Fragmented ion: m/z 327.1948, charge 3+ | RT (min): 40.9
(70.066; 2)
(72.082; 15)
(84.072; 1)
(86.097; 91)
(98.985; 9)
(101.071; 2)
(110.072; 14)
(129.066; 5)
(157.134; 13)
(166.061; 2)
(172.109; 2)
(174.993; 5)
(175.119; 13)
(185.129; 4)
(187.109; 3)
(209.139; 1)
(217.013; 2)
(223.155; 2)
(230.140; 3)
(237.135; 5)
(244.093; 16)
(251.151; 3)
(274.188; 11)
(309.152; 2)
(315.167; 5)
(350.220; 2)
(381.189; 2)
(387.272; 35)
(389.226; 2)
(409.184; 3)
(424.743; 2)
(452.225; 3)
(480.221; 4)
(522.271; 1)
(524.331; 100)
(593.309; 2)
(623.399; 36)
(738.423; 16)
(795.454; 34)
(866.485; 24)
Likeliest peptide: LAGDVHIVR, confident, 99%
Modified residues: none | Theoretical neutral mass: 978.5611 Da | Precursor mass error: +1.5 ppm | Cleavages seen: 8 of 8 | Protein: Vacuolar protein sorting-associated protein 29 (VPS29, Q9UBQ0) | Position in protein: 52-60 | Organism: Homo sapiens | Observed mass: 978.563 Da | Stretches of unproven order: none
Peak labels:
(70.066; 2) = ?
(72.082; 15) = imm. V
(84.072; 1) = ?
(86.097; 91) = imm. L/I
(98.985; 9) = ?
(101.071; 2) = internal AG-CO
(110.072; 14) = imm. H
(129.066; 5) = internal AG
(157.134; 13) = a2
(166.061; 2) = ?
(172.109; 2) = ?
(174.993; 5) = ?
(175.119; 13) = y1
(185.129; 4) = b2
(187.109; 3) = ?
(209.139; 1) = internal VH-CO
(217.013; 2) = ?
(223.155; 2) = internal HI-CO
(230.140; 3) = ?
(237.135; 5) = internal VH
(244.093; 16) = internal AGD
(251.151; 3) = internal HI
(274.188; 11) = y2
(309.152; 2) = ?
(315.167; 5) = ?
(350.220; 2) = internal VHI
(381.189; 2) = ?
(387.272; 35) = y3
(389.226; 2) = y7-H2O 2+
(409.184; 3) = internal GDVH
(424.743; 2) = y8-H2O 2+
(452.225; 3) = ?
(480.221; 4) = ?
(522.271; 1) = ?
(524.331; 100) = y4
(593.309; 2) = b6
(623.399; 36) = y5
(738.423; 16) = y6
(795.454; 34) = y7
(866.485; 24) = y8

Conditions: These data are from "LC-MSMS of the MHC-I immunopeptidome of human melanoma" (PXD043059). Origin (species): Homo sapiens. The experiment did not involve protease digestion of the sample. Instrument = orbitrap.